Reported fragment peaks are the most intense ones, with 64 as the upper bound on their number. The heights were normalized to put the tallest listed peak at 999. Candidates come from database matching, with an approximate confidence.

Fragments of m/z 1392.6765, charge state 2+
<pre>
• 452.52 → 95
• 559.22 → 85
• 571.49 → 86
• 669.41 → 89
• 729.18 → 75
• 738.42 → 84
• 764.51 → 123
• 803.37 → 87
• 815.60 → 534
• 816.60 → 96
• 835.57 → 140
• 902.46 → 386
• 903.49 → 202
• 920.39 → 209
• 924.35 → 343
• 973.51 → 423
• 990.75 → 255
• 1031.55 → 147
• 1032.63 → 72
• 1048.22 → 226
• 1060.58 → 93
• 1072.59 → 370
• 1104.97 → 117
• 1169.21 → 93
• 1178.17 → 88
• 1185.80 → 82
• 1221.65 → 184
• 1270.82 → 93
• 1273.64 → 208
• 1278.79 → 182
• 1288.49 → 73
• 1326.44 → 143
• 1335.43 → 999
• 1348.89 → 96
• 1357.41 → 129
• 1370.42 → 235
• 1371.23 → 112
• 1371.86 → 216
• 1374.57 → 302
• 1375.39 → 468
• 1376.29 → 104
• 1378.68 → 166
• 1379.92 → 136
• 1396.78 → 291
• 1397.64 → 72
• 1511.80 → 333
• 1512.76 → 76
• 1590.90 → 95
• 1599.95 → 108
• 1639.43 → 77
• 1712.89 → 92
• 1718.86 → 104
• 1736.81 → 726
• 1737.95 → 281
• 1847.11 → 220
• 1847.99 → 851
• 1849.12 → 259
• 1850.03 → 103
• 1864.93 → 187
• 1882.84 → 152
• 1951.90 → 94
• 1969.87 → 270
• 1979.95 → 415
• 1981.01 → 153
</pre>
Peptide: DLNSFLDDQPKDPNLVASPFGGYFK 0.99
Modifications: none
Theoretical neutral mass: 2783.3443 Da
Mass error: -2.1 ppm
Share of listed intensity explained: 70%
Protein match: [NU+] prion formation protein 1 (NEW1, Q08972)
Taxon: Saccharomyces cerevisiae
Measured neutral mass: 2783.338 Da
Order not fixed by the main ion series: F5-L6, P10-K11, P13-N14, P19-F20, G21-K25
What each peak is: 559.22 is b5-H2O | 571.49 is y5 | 815.60 is y7 | 816.60 is y7+i | 902.46 is y8 | 903.49 is y8+i | 920.39 is b8 | 973.51 is y9 | 990.75 is y18(2+) | 1031.55 is b9-NH3 | 1032.63 is b9-NH3+i | 1048.22 is y19(2+) | 1072.59 is y10 | 1169.21 is y21-H2O(2+) | 1178.17 is y21(2+) | 1185.80 is y11 | 1221.65 is y22(2+) | 1273.64 is b11 | 1278.79 is y23(2+) | 1335.43 is y24(2+) | 1378.68 is y13-H2O | 1396.78 is y13 | 1397.64 is y13+i | 1511.80 is y14 | 1512.76 is y14+i | 1712.89 is b15 | 1718.86 is y16-H2O | 1736.81 is y16 | 1737.95 is y16+i | 1847.99 is y17-NH3 | 1849.12 is y17-NH3+i | 1864.93 is y17 or b17-H2O | 1882.84 is b17 | 1951.90 is b18-H2O | 1969.87 is b18 | 1979.95 is y18 | 1981.01 is y18+i

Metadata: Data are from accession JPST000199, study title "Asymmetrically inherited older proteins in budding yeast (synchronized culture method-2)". The sample material stems from Saccharomyces cerevisiae. Recorded for this sample: run type: fraction series; material: mother cells; time: one synchronized cell cycle from virgin G1 cells; fraction: 2. The protease used was trypsin. Spectra were acquired on LTQ Orbitrap. Fragment masses are of low resolution, good to about 0.5 m/z.